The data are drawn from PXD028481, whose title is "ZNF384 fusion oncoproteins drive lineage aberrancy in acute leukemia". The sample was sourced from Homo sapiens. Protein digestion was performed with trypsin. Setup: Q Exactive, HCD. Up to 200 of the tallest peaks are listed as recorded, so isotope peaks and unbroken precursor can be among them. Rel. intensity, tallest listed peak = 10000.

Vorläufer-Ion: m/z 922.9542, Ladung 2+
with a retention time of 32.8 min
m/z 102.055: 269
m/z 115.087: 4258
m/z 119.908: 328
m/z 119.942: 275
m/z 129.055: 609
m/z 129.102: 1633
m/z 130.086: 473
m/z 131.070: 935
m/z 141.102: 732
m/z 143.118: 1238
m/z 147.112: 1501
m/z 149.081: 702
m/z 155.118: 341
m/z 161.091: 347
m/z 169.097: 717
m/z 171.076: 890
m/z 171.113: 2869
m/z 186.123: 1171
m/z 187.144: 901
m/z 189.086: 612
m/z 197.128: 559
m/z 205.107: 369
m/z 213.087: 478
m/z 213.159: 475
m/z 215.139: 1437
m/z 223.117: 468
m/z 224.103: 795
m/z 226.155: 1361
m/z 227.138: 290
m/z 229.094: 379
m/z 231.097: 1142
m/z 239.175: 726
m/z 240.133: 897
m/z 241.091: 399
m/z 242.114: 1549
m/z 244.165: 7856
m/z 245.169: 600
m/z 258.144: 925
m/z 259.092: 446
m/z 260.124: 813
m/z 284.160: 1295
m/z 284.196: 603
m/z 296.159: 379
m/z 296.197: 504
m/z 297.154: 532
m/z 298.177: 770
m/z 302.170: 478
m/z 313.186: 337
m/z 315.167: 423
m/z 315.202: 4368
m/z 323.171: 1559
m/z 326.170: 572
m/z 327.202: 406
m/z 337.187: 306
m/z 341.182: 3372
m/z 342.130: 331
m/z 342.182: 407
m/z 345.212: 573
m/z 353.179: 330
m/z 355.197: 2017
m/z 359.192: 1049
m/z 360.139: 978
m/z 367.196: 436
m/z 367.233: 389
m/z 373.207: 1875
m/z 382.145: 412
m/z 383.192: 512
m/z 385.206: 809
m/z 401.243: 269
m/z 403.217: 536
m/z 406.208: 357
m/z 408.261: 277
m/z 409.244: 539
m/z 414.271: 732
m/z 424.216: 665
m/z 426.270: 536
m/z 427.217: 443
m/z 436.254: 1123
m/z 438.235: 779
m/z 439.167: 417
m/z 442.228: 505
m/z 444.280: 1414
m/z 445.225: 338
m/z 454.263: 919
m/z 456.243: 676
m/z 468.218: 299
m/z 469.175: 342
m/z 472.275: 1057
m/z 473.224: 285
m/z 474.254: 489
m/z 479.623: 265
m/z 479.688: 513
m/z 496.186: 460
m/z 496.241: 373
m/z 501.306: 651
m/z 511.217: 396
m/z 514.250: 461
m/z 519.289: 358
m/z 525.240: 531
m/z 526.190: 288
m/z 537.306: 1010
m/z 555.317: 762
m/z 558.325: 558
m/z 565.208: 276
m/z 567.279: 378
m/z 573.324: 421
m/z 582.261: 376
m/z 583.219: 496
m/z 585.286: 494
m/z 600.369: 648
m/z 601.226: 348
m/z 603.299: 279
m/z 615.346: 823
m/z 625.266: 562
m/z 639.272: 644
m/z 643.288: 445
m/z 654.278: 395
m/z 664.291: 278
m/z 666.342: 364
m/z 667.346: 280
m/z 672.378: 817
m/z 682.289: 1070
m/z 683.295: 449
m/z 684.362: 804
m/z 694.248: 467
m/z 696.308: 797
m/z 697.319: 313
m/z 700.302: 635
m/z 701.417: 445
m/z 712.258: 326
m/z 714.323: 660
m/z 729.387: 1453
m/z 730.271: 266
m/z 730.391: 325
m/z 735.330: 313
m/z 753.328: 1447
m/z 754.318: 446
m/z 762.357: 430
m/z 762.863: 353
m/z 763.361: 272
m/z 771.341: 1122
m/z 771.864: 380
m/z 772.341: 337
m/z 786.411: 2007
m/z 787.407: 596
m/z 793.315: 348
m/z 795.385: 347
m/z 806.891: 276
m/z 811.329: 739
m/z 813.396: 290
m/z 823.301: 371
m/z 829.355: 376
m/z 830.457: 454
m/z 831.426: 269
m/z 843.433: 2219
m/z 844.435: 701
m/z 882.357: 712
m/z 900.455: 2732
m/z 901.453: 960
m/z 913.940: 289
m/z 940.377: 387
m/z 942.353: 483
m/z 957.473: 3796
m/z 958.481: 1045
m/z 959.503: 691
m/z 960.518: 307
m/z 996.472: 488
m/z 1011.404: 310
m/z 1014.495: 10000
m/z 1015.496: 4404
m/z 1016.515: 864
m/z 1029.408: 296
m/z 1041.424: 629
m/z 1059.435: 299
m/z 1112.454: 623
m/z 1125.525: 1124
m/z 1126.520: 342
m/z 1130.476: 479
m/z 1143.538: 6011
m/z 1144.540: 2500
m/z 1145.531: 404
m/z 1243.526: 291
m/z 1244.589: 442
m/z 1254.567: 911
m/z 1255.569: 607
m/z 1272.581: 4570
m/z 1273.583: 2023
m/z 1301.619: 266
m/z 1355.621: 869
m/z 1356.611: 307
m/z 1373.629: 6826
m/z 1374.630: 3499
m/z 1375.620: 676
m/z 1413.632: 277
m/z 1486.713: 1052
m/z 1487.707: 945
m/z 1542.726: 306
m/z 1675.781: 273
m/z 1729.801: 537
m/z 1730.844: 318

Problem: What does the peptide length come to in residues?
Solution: Residues: 22.

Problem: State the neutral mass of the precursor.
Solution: It comes to 1843.894 Da, via (m/z − 1.00728) × 2.

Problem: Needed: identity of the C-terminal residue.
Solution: That is lysine (K).

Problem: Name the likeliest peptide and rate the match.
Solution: VASTLTEEGGGGGGGGGSVAPK
Certainty: 99%

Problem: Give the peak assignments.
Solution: 1014.495 y14, 244.165 y2, 1373.629 y17, 1143.538 y15, 1272.581 y16, 1015.496 y14 13C, 315.202 y3, 957.473 y13, 1374.630 y17 13C, 341.182 b4-18, 171.113 b2, 900.455 y12, 1144.540 y15 13C, 843.433 y11, 1273.583 y16 13C, 355.197 internal SVAP, 786.411 y10, 373.207 internal ASTL, 129.102 y1-18, 242.114 internal AST-18, 147.112 y1, 729.387 y9, 215.139 internal TL, 444.280 a5, 226.155 y2-18, 284.160 internal STL-18, 143.118 a2, 231.097 internal TE, 1125.525 y15-18, 472.275 b5, 1486.713 y18, 359.192 b4, 958.481 y13 13C, 360.139 internal TEE, 901.453 y12 13C, 1487.707 y18 13C, 258.144 b3, 454.263 b5-18, 1254.567 y16-18, 187.144 internal TL-28, 240.133 b3-18, 171.076 internal ST-18, 1355.621 y17-18, 615.346 y7, 260.124 internal AST, 684.362 b7-18, 298.177 y3-17, 555.317 b6-18, 141.102 internal AP-28, 414.271 y4, 169.097 internal AP, 844.435 y11 13C, 501.306 y5, 189.086 internal ST, 1255.569 y16-18 13C, 245.169 y2 13C, 197.128 internal TL-18, 558.325 y6, 403.217 internal STLT, 213.087 internal TE-18, 302.170 internal STL, 130.086 y1-17, 259.092 internal EE, 315.167 internal GSVA, 573.324 b6, 342.182 b4-18 13C, 229.094 internal GGGG, 161.091 internal ST-28, 1126.520 y15-18 13C, 342.130 internal TEE-18, 730.391 y9 13C, 227.138 y2-17, 813.396 b8-18, 913.940 parent-18^2, 473.224 internal LTEE, 1413.632 b18-18, 102.055 imm E